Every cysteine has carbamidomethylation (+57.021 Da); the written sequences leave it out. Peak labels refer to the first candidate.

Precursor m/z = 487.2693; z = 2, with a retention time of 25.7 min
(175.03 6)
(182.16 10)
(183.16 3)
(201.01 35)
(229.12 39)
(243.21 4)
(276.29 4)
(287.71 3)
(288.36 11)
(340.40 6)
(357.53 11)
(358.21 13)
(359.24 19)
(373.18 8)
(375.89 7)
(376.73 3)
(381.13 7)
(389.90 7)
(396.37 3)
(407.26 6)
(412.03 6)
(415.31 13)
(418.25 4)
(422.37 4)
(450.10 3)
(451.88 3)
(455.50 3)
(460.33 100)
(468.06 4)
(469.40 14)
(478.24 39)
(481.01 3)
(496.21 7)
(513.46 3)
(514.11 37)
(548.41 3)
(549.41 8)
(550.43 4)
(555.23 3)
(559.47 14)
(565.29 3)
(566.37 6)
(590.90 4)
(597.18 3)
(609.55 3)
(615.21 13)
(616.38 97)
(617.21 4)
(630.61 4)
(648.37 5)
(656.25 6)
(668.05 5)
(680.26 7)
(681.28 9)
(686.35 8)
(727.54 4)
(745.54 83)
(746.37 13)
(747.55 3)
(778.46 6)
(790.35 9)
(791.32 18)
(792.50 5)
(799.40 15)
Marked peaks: y2 = 288.36; y3 = 359.24; y4 = 460.33; y5 = 559.47; y6 = 616.38; y7 = 745.54; y7 2+ = 373.18; b2 = 229.12; b3 = 358.21; b4 = 415.31; b6 = 615.21; b7 = 686.35; b8 = 799.40; b5-H2O = 496.21; a2 = 201.01; p-H2O 2+ = 478.24; y6 13C = 617.21; y7 13C = 746.37
First choice: DLEGVTAIR, very high, 99%
Modifications: none; Formula: C41H72N12O15; Monoisotopic mass: 972.5240 Da; Mass error: +0.0 ppm; Share of listed intensity explained: 65%; Bond coverage: 7 of 8; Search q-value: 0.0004; Source protein: Flavo-diiron protein FprA1 (fprA1, A0A136WHT4); Protein's organism: Anaerotignum neopropionicum; Precursor neutral mass: 972.524 Da; Order taken from the database: D1-L2

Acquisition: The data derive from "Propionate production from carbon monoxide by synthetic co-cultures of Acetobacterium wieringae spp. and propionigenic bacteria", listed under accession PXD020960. Species in the dataset: Acetobacterium wieringae and Anaerotignum neopropionicum DSM 3847. The sample: strain: Acetobacterium wieringae strain JM + Anaerotignum neopropionicum DSM 3847; material: cell pellet; treatment: carbon monoxide with 20 mM acetate; medium: basal medium with 1 mM formate, 0.1 g/L yeast extract, 20 mM acetate, CO/N2/CO2 (50:30:20) headspace; time: day 15; extract: SDS lysate, in-gel trypsin digest; fraction: gel slice 1. Protein cleavage by trypsin. The mass spectrometer used was LTQ Orbitrap, with CID as the fragmentation method. Fragment tolerance: 0.5 m/z.